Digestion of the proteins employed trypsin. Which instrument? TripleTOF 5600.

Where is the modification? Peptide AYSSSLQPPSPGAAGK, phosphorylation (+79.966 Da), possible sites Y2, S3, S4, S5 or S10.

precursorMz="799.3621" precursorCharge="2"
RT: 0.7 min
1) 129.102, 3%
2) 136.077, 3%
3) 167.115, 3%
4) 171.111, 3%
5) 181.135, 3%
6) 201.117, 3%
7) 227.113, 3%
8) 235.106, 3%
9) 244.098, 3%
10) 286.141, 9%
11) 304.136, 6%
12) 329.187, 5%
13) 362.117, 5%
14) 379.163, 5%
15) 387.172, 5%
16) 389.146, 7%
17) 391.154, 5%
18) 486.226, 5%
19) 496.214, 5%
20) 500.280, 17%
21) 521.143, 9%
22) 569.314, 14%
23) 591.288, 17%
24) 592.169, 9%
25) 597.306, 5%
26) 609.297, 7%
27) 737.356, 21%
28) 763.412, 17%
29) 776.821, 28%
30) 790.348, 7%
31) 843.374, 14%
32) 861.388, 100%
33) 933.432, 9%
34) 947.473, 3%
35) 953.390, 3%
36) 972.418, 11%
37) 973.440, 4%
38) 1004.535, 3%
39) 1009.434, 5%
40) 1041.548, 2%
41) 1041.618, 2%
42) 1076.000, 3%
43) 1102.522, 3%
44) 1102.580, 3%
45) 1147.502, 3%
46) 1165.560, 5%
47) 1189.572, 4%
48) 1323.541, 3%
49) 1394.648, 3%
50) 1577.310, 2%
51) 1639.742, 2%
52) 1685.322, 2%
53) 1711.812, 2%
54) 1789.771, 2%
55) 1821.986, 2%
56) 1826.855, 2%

So it is S10: AYSSSLQPPS[+79.9663]PGAAGK. Placement on S10 fits b6 at 609.297, b7 at 737.356 and y9 at 861.388; placement on S5 does not. Take b6 at 609.297, b7 at 737.356 and y9 at 861.388: this evidence fits S10 and not S4. For b6 at 609.297, b7 at 737.356 and y9 at 861.388, S10 gives a match and placement on S3 gives none.

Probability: 0.90
Peaks accounted for: 129.102 -> y1-H2O | 136.077 -> Imm-Y | 235.106 -> b2 | 329.187 -> y4-NH3 | 391.154 -> b4-H2O | 486.226 -> y10-H2O 2+ | 500.280 -> y6 | 569.314 -> y7-H3PO4 | 591.288 -> b6-H2O | 609.297 -> b6 | 737.356 -> b7 | 763.412 -> y9-H3PO4 | 790.348 -> prec-H2O 2+ | 843.374 -> y9-H2O | 861.388 -> y9 | 972.418 -> y10-NH3 | 1004.535 -> y11-H3PO4 | 1102.522 -> y11 | 1189.572 -> y12 | 1323.541 -> b13